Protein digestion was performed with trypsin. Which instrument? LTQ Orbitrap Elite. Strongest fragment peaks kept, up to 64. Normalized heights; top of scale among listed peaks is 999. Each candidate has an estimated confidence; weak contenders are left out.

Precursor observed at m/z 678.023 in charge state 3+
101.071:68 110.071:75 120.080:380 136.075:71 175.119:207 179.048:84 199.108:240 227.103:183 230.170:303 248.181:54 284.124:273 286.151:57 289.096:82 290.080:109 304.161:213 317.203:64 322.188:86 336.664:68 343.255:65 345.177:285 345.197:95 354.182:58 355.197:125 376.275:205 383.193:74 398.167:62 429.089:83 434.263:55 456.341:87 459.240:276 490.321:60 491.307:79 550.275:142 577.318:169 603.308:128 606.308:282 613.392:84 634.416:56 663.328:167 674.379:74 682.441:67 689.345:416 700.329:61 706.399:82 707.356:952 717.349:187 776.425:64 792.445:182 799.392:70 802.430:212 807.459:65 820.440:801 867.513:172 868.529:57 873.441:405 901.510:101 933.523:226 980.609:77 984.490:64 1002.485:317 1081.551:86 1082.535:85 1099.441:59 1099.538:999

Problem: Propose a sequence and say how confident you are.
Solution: [+229.1629]-DNFTLIPEGVNGIEER, 0.99

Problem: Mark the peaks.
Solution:
m/z 175.119: y1
m/z 304.161: y2
m/z 603.308: y5
m/z 717.349: y6
m/z 873.441: y8
m/z 1002.485: y9
m/z 1099.538: y10
m/z 550.275: y10^2
m/z 345.197: b1
m/z 459.240: b2
m/z 606.308: b3
m/z 707.356: b4
m/z 820.440: b5
m/z 933.523: b6
m/z 286.151: y2-H2O
m/z 700.329: y6-NH3
m/z 799.392: y7-NH3
m/z 689.345: b4-H2O
m/z 802.430: b5-H2O
m/z 317.203: a1
m/z 792.445: a5
m/z 199.108: internal PE-CO
m/z 227.103: internal PE
m/z 284.124: internal PEG
m/z 383.193: internal PEGV
m/z 120.080: imm(F)
m/z 230.170: intact tag

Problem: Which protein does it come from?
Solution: Dihydropyrimidinase-related protein 1 (Crmp1, Q62950), residues 346 to 361.

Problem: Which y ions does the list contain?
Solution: y1, y2, y5, y6, y8, y9 and y10.